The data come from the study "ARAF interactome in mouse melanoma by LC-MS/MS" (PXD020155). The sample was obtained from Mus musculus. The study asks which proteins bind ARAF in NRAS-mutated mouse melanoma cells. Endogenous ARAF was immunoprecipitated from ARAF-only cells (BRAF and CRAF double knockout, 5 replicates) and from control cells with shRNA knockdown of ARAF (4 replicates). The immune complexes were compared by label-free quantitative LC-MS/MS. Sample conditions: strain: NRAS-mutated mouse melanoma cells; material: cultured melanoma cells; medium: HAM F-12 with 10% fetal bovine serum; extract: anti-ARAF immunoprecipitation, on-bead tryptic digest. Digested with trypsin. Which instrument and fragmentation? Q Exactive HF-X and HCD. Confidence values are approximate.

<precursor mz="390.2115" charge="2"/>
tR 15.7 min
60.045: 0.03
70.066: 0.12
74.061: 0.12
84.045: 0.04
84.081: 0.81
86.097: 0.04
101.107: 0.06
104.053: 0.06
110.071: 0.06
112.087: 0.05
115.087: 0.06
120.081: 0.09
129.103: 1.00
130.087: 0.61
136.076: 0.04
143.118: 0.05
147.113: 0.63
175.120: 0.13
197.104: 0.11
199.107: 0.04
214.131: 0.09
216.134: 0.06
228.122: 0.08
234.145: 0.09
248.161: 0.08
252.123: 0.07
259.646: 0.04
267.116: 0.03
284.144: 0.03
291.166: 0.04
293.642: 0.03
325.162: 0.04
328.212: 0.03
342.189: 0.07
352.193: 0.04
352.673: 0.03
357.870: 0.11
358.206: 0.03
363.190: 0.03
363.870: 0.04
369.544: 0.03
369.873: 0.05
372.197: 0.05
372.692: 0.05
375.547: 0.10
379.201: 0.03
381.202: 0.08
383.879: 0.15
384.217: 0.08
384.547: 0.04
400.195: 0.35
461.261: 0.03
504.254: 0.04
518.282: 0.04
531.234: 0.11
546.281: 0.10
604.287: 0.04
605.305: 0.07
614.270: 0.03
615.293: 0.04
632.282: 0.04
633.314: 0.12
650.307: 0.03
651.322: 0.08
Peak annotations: 147.113 y1 +K; 234.145 y2 +S; 291.166 y3 +G; 214.131 b2 +GR; 342.189 b3 +Q; 546.281 b5 +FG; 633.314 b6 +S; 129.103 y1-H2O; 130.087 y1-NH3; 216.134 y2-H2O; 197.104 b2-NH3; 325.162 b3-NH3; 615.293 b6-H2O; 518.282 a5; 381.202 prec-H2O^2; 60.045 Imm-S; 84.045 Imm-Q-NH3; 84.081 Imm-K-NH3; 101.107 Imm-K; 112.087 Imm-R-NH3; 120.081 Imm-F
Putative peptide: GRQFGSK
Assignment confidence: 0.95
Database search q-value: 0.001; From protein: SPRY domain containing 3 (Spryd3, E9Q9B3); Residues: 132-138; Residues whose order the peaks leave open: G1-R2